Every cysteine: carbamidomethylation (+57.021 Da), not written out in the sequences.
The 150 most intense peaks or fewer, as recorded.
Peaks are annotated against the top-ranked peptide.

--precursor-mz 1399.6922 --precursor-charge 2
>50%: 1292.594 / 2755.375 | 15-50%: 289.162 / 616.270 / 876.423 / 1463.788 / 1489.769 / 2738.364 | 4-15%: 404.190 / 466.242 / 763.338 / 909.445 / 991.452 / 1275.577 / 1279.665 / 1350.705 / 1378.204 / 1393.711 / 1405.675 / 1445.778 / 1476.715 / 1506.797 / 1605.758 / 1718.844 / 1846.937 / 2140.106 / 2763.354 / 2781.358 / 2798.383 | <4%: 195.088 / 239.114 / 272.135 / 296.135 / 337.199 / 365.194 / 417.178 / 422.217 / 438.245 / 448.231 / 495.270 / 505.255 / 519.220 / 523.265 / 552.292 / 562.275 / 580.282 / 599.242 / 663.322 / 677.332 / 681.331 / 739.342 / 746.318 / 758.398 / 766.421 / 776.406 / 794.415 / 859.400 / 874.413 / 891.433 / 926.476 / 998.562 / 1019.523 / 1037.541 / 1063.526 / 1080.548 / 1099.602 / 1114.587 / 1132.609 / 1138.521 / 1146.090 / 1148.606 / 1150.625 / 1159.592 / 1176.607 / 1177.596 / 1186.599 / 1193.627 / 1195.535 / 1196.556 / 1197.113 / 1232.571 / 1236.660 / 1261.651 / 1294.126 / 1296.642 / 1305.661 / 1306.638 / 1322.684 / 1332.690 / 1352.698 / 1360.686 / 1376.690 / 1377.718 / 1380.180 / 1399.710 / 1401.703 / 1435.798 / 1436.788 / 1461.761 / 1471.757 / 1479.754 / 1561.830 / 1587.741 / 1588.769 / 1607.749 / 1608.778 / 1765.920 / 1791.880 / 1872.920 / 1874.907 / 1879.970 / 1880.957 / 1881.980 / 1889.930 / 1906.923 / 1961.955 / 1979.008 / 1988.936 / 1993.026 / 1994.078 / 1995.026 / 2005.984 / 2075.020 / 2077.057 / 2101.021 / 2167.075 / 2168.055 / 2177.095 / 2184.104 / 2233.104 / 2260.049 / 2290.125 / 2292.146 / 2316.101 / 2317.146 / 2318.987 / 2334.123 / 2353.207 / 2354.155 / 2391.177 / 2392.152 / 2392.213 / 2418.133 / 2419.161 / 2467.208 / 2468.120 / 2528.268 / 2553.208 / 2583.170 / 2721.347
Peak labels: no assignments
Interpretation: none found

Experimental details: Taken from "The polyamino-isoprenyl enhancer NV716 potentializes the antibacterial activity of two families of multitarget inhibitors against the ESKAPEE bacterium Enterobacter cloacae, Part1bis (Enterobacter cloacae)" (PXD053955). The specimen is from Enterobacter cloacae. The sample: strain: ATCC 23355; material: cell lysate; extract: streptavidin enrichment of click-labelled proteins. Enzyme: trypsin. The instrument in this experiment was Q Exactive Plus. Multiply charged fragments may be listed at their singly charged m/z, since the data were charge-deconvoluted.